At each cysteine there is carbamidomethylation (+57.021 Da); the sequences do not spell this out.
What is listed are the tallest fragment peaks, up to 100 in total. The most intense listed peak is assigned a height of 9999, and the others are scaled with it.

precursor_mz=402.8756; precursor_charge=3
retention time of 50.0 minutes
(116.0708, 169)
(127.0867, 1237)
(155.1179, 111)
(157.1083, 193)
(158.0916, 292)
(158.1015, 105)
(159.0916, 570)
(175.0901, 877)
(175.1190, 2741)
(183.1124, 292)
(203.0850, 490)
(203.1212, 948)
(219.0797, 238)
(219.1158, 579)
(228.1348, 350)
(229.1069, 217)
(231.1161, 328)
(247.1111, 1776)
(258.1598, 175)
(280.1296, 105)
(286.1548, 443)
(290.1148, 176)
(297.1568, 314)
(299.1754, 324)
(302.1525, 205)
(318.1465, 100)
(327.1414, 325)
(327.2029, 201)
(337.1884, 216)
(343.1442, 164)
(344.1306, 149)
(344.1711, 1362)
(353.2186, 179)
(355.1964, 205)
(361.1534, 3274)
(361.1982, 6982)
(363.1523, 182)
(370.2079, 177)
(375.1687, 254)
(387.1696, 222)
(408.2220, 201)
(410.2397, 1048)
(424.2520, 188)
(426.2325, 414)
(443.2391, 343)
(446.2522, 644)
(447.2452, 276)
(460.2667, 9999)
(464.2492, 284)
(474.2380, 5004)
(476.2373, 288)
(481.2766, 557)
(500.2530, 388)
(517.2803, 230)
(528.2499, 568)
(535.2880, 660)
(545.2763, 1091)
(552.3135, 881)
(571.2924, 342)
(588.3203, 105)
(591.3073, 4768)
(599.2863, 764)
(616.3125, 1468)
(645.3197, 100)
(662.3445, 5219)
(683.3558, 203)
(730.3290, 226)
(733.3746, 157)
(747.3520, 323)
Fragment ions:
m/z 175.12: y1
m/z 361.20: y2
m/z 460.27: y3
m/z 591.31: y4
m/z 662.34: y5
m/z 733.37: y6
m/z 247.11: b2
m/z 361.15: b3
m/z 474.24: b4
m/z 545.28: b5
m/z 616.31: b6
m/z 747.35: b7
m/z 157.11: y1-H2O
m/z 158.09: y1-NH3
m/z 344.17: y2-NH3
m/z 443.24: y3-NH3
m/z 645.32: y5-NH3
m/z 183.11: b2-CH4SO
m/z 297.16: b3-CH4SO
m/z 343.14: b3-H2O
m/z 344.13: b3-NH3
m/z 410.24: b4-CH4SO
m/z 481.28: b5-CH4SO
m/z 528.25: b5-NH3
m/z 552.31: b6-CH4SO
m/z 599.29: b6-NH3
m/z 683.36: b7-CH4SO
m/z 730.33: b7-NH3
m/z 219.12: a2
m/z 517.28: a5
m/z 588.32: a6
m/z 175.09: internal AM-CO
m/z 203.09: internal AM
m/z 203.12: internal MV-CO
m/z 228.13: internal NL
m/z 231.12: internal MV
m/z 258.16: internal VW-CO
m/z 286.15: internal VW
m/z 302.15: internal AMV
m/z 327.20: internal VNL
m/z 370.21: internal NLAA
m/z 159.09: W immonium
Proposed peptides:
  M[Oxidation]VNLAAMVWR	0.99
PTMs: oxidation on M1; Error: +0.0 ppm; Matched intensity: 87%; Bonds covered: 8 of 9; Precursor neutral mass: 1205.605 Da; Order taken from the database: M1-V2

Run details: Sample organism: Homo sapiens. Digestion of the proteins employed trypsin. The peptide ions were fragmented by HCD.